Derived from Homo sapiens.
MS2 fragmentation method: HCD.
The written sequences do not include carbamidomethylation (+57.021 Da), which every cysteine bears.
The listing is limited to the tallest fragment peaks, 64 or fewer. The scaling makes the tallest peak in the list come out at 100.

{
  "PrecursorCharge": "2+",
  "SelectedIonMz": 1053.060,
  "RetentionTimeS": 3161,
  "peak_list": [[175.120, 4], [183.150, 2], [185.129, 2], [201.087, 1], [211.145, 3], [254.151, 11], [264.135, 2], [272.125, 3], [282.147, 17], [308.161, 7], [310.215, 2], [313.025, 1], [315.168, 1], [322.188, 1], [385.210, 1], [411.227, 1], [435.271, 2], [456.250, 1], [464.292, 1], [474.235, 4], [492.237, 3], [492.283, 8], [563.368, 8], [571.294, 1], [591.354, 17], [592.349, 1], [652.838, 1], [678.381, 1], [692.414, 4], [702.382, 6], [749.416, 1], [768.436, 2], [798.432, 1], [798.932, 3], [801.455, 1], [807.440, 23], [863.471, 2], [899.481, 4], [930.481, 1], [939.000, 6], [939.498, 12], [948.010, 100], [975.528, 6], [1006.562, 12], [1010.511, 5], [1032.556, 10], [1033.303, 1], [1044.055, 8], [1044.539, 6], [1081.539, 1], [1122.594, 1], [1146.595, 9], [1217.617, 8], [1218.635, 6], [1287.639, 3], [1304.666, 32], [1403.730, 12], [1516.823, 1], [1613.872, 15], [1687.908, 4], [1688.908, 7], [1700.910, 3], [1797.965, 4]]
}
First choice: (-17.03)-QVPPSPLVSANGPGEEKLFR (very strong, 99%)
Molecular formula: C95H149N25O29; Theoretical neutral mass: 2104.0953 Da; Matched intensity: 83%; Protein: Homer protein homolog 3 (HOMER3, Q9NSC5); Protein positions: 137-156; Protein's organism: Homo sapiens; Neutral mass: 2104.105 Da; Order not fixed by the main ion series: Q1-V2, P13-E15
Fragment matches: 175.120 y1, 183.150 internal PL-CO, 211.145 internal PL, 264.135 internal PPS-H2O, 282.147 internal PPS, 308.161 b3, 310.215 internal PLV, 322.188 y2, 435.271 y3, 474.235 b5-H2O, 492.283 internal PPSPL, 563.368 y4, 571.294 b6-H2O, 591.354 internal PPSPLV, 652.838 y12^2+, 692.414 y5, 702.382 b7, 798.432 y15-H2O^2+, 798.932 y15-NH3^2+, 801.455 b8, 807.440 y15^2+, 899.481 y17^2+, 939.000 y18-H2O^2+, 939.498 y18-NH3^2+, 948.010 y18^2+, 975.528 y8, 1032.556 y9, 1044.055 parent-H2O^2+, 1044.539 parent-NH3^2+, 1146.595 y10, 1217.617 y11, 1287.639 y12-NH3, 1304.666 y12, 1403.730 y13, 1516.823 y14, 1613.872 y15, 1700.910 y16, 1797.965 y17